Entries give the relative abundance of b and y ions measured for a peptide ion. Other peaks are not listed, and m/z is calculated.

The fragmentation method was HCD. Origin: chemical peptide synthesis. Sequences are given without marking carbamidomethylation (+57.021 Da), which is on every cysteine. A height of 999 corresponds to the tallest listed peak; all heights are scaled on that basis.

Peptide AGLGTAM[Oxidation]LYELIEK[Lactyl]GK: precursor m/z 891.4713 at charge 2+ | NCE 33
147.11:786(y1)  204.13:999(y2)  242.15:241(b3)  299.17:286(b4)  404.25:358(y3)
533.29:421(y4)  759.46:181(y6)  888.50:261(y7)  894.44:256(b9)  1051.57:464(y8)
1164.65:516(y9)

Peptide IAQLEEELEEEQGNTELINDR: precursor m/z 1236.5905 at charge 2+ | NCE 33
175.12:582(y1)  185.13:179(b2)  290.15:179(y2)  313.19:999(b3)  404.19:812(y3)
426.27:191(b4)  517.27:555(y4)  555.31:145(b5)  630.36:523(y5)  684.36:164(b6)
759.40:210(y6)  813.40:340(b7)  860.45:276(y7)  926.48:109(b8)  974.49:230(y8)
1031.51:933(y9)  1055.53:66(b9)  1159.57:559(y10)  1184.57:41(b10)  1288.61:601(y11)
1417.66:695(y12)  1546.70:567(y13)  1659.78:382(y14)  1788.82:129(y15)  1917.87:162(y16)

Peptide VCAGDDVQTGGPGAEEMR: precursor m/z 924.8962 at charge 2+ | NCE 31
175.12:999(y1)  260.11:787(b2)  306.16:245(y2)  331.14:285(b3)  388.16:100(b4)
435.20:165(y3)  564.24:109(y4)  618.22:348(b6)  635.28:68(y5)  692.30:46(y6)
717.29:63(b7)  759.83:28(y15++)  789.36:493(y7)  795.35:29(y16++)  845.35:92(b8)
846.38:352(y8)  903.40:698(y9)  946.39:18(b9)  1003.41:13(b10)  1004.45:783(y10)
1132.51:692(y11)  1231.57:313(y12)  1346.60:199(y13)  1414.59:64(b15)  1461.63:22(y14)
1518.65:213(y15)  1543.63:18(b16)  1589.69:385(y16)  1749.72:16(y17)

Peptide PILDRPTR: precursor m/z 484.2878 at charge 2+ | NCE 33
175.12:440(y1)  211.14:503(b2)  265.16:999(y4++)  324.23:79(b3)  373.22:291(y3)
379.22:140(y6++)  435.76:105(y7++)  439.26:279(b4)  529.32:340(y4)  595.36:114(b5)
644.35:50(y5)  757.43:189(y6)  793.46:143(b7)  870.52:72(y7)

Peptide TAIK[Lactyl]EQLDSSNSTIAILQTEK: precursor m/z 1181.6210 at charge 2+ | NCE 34
147.11:378(y1)  173.09:463(b2)  276.16:186(y2)  286.18:266(b3)  377.20:636(y3)
486.29:294(b4)  505.26:318(y4)  618.35:999(y5)  731.43:341(y6)  743.39:149(b6)
802.47:597(y7)  915.55:120(y8)  1016.60:131(y9)

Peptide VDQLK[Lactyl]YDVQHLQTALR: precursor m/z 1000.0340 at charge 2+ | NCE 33
175.12:399(y1)  215.10:112(b2)  288.20:84(y2)  343.16:846(b3)  359.24:97(y3)
456.25:247(b4)  460.29:163(y4)  588.35:278(y5)  656.36:138(b5)  672.36:76(y11++)
701.43:305(y6)  772.41:151(y12++)  819.42:61(b6)  828.96:82(y13++)  838.49:506(y7)
892.99:163(y14++)  934.45:42(b7)  950.50:47(y15++)  966.55:479(y8)  1033.52:37(b8)
1065.62:382(y9)  1180.64:660(y10)  1298.64:51(b10)  1343.71:999(y11)  1411.72:49(b11)
1539.78:55(b12)  1543.82:465(y12)  1656.91:129(y13)

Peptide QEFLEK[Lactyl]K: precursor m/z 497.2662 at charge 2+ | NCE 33
147.11:401(y1)  258.11:154(b2)  295.18:31(y4++)  347.23:556(y2)  368.72:37(y5++)
405.18:23(b3)  476.27:994(y3)  589.36:626(y4)  736.42:999(y5)

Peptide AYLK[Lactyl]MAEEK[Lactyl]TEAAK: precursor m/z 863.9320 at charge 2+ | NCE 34
147.11:219(y1)  218.15:193(y2)  235.11:728(b2)  289.19:136(y3)  348.19:270(b3)
418.23:156(y4)  519.28:326(y5)  548.31:144(b4)  719.39:250(y6)  848.44:266(y7)
977.48:313(y8)  1048.52:918(y9)  1179.56:999(y10)  1379.67:336(y11)  1492.76:107(y12)

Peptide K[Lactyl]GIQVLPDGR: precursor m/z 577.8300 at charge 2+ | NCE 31
175.12:332(y1)  232.14:778(y2)  258.14:733(b2)  347.17:72(y3)  371.23:840(b3)
444.22:999(y4)  449.26:29(y8++)  462.26:12(b8++)  499.29:411(b4)  557.30:897(y5)
598.36:240(b5)  656.37:707(y6)  711.44:115(b6)  784.43:899(y7)  897.52:288(y8)
923.52:21(b8)  954.54:400(y9)  980.54:17(b9)

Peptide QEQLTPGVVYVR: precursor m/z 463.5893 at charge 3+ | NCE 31
175.12:999(y1)  258.11:81(b2)  268.66:69(y4++)  274.19:84(y2)  386.17:82(b3)
395.23:293(y7++)  437.25:349(y3)  499.25:115(b4)  536.32:409(y4)  600.30:77(b5)
635.39:117(y5)  692.41:161(y6)  754.37:38(b7)  789.46:162(y7)  853.44:45(b8)
952.51:18(b9)

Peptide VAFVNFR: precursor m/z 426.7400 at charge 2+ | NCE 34
171.11:241(b2)  175.12:166(y1)  268.15:4(y4++)  318.18:46(b3)  322.19:72(y2)
341.69:9(y5++)  436.23:405(y3)  535.30:527(y4)  682.37:999(y5)  753.40:667(y6)